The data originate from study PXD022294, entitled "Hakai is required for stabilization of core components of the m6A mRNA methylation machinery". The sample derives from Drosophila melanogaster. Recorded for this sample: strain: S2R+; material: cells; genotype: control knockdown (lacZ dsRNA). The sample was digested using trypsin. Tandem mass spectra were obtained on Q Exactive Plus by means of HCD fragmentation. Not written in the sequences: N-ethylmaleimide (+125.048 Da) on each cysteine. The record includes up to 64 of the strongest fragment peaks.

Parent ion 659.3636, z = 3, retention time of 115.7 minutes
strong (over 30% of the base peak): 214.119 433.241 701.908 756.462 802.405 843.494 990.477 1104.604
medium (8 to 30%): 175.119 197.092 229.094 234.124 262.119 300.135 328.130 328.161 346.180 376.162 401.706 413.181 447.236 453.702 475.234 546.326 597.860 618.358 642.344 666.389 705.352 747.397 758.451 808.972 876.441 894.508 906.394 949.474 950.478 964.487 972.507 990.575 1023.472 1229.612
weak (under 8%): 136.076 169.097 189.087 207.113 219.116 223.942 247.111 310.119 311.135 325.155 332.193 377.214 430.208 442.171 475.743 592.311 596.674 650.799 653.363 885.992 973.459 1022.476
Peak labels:
175.119 → y1 +R
597.860 → y10^2
666.389 → y11^2 +H
701.908 → y12^2 +A
758.451 → y13^2 +L
808.972 → y14^2 +T
894.508 → y16^2 +GN
596.674 → y16^3
189.087 → b2 +ST
950.478 → b10
475.743 → b10^2
885.992 → y16-17^2
653.363 → parent-18^3
Candidates, best first:
1. STGNTLAHPAFPRPLIQR [90%]
Modifications: none; Theoretical neutral mass: 1975.0752 Da; Share of listed intensity explained: 21%; Protein match: VWFA and cache domain-containing protein CG16868 (CG16868, Q5BI42); Protein positions: 619-636; Neutral mass: 1975.069 Da; Stretches of unproven order: S1-T2, G3-N4, P9-A10, F11-Q17